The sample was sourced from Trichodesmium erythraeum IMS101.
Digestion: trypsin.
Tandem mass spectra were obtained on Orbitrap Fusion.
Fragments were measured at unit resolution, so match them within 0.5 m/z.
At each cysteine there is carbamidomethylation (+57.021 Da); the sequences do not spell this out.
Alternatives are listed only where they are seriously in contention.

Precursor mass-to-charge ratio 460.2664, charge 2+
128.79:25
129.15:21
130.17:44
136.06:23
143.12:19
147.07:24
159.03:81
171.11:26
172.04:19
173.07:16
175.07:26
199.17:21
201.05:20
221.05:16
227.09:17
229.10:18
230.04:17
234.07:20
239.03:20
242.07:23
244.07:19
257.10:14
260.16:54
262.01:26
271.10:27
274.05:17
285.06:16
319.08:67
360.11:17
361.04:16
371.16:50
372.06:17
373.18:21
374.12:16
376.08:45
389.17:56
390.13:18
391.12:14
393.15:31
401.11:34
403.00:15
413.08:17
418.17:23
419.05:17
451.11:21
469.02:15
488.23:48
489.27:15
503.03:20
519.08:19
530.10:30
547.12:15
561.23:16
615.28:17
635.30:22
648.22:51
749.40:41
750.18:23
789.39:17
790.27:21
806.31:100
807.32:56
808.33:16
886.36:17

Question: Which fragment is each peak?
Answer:
ion	m/z
a2	143.12
y1	147.07
b2	171.11
a3	257.10
y2	260.16
b3	285.06
y3-H2O	371.16
y3-H2O isotope	372.06
y3	389.17
y3 isotope	390.13
parent-H2O^2+	451.11
y4	488.23
y4 isotope	489.27
y5	635.30
y6	749.40
y7-NH3	789.39
y7	806.31
y7 isotope	807.32

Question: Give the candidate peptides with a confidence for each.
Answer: IGNFVELK (prob. 0.99)

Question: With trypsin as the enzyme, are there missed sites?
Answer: There are none.

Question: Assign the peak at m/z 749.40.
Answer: The ion y6 gives the peak at m/z 749.40; it corresponds to the last 6 residues (NFVELK), charge 1+.

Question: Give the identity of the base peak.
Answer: The peak at m/z 806.31 is the ion y7, which here means the last 7 residues (GNFVELK), charge 1+.

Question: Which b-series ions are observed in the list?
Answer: b2 and b3.